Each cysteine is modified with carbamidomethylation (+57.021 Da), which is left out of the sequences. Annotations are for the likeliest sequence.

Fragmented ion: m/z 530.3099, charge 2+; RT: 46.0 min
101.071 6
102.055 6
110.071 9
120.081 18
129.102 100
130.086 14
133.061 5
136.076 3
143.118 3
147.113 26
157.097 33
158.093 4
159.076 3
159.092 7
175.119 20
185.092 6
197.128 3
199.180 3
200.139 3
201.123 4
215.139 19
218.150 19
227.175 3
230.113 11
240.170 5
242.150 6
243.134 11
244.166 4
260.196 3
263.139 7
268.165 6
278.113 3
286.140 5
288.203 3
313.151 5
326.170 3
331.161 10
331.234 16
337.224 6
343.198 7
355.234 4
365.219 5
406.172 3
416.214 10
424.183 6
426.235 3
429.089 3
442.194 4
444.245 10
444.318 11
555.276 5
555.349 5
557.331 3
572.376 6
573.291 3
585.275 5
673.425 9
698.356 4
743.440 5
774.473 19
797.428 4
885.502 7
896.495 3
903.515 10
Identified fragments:
101.071 imm. Q
102.055 imm. E
129.102 a1
130.086 y1-NH3
147.113 y1
157.097 b1
199.180 internal-LL-CO
200.139 y2-H2O
201.123 y2-NH3
218.150 y2
227.175 internal-LL
230.113 internal-TQ
242.150 internal-QL
286.140 b2
313.151 internal-TTQ-H2O
331.161 internal-TTQ
331.234 y3
343.198 internal-TQL
355.234 internal-QLL
444.245 internal-TTQL
444.318 y4
555.349 y5-NH3
572.376 y5
673.425 y6
774.473 y7
885.502 y8-H2O
903.515 y8
Ranking:
#1 [Carbamyl]-LETTQLLAK, probability 99%
Modified residues: carbamylation on the N-terminus
Molecular formula: C46H82N12O16
Calculated monoisotopic mass: 1058.5972 Da
Mass error: +7.6 ppm
Matched intensity: 62%
Protein's organism: Homo sapiens
Measured neutral mass: 1058.605 Da

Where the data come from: The material is from Homo sapiens. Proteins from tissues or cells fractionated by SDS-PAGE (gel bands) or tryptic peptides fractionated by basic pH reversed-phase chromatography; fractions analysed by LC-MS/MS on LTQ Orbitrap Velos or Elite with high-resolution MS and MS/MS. The sample: clinical group: histologically normal; time: adult; material: CD4+ T cells; extract: basic reversed-phase peptide fractionation; method: basic reversed-phase fractionation, LTQ Orbitrap Velos; fraction: 09. Cleaved with trypsin. Fragment ions were generated by HCD.